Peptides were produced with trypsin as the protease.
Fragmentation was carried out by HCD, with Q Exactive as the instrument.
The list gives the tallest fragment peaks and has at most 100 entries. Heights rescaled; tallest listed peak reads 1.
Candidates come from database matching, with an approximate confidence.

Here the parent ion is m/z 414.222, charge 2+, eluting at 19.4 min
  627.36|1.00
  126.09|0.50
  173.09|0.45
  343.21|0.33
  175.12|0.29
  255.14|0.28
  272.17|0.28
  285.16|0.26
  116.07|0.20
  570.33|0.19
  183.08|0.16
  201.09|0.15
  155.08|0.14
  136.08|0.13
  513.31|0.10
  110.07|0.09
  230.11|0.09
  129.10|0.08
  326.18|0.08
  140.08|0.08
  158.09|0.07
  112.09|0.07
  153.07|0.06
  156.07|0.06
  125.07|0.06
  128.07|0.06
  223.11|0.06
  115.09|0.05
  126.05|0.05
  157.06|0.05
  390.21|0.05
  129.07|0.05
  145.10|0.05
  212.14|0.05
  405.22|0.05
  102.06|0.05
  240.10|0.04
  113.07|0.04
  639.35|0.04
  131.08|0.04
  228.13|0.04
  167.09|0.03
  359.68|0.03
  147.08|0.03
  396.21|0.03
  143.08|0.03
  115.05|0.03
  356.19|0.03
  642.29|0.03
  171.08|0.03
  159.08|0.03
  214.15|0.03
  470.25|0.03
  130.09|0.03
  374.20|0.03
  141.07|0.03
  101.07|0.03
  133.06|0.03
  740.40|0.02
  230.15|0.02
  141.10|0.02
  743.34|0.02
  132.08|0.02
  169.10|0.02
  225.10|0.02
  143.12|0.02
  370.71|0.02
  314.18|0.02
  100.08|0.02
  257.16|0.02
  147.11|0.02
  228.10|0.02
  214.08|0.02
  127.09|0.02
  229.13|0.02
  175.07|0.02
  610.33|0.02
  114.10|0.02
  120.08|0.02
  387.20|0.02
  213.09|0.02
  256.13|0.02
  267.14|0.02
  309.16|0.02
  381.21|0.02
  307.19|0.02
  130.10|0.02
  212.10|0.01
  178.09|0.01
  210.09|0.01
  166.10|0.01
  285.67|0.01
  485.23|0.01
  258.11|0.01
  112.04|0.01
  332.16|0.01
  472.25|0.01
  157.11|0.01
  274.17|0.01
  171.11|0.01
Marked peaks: [(343.21, "y3"), (175.12, "y1"), (255.14, "y2-NH3"), (272.17, "y2"), (570.33, "y6"), (513.31, "y5"), (230.11, "a2"), (326.18, "y3-NH3"), (158.09, "y1-NH3"), (112.09, "imm R-NH3"), (405.22, "prec-H2O 2+"), (102.06, "imm E"), (240.10, "b2-H2O"), (228.13, "int. GGL"), (101.07, "a1"), (257.16, "y5 2+"), (285.67, "y6 2+"), (485.23, "b5"), (258.11, "b2"), (157.11, "y1-H2O")]
Assignment: QEGGLAPR, favoured, 65%; else QGEGLAPR, outside chance, 10%
Neutral mass: 826.429 Da